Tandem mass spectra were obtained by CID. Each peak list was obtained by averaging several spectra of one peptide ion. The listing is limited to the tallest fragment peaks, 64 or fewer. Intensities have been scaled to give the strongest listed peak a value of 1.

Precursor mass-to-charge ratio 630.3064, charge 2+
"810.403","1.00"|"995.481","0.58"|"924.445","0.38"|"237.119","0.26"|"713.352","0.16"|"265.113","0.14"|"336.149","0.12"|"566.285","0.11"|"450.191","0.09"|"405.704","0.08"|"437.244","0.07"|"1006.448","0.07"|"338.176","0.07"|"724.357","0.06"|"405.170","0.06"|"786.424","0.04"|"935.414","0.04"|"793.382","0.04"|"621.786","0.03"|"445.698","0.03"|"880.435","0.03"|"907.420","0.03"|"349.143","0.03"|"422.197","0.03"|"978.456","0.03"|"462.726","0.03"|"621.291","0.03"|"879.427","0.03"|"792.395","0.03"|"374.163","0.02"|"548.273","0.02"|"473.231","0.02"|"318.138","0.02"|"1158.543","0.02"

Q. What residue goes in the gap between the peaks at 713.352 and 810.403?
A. With a residue mass of 97.053, proline (P) matches the gap of 97.051.

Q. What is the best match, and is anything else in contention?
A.
* TYANPFEVYR: 0.99

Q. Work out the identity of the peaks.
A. a2 at 237.119; b2 at 265.113; b3-H2O at 318.138; b3 at 336.149; y2 at 338.176; internal-YAN at 349.143; internal-PFE at 374.163; y6^2 at 405.704; a4 at 422.197; y3 at 437.244; b4 at 450.191; y7^2 at 462.726; internal-PFEV at 473.231; y4-H2O at 548.273; y4 at 566.285; p-H2O^2 at 621.291; p-NH3^2 at 621.786; y5 at 713.352; y6-H2O at 792.395; y6-NH3 at 793.382; y6 at 810.403; y7-NH3 at 907.420; y7 at 924.445; y8-NH3 at 978.456; y8 at 995.481; y9 at 1158.543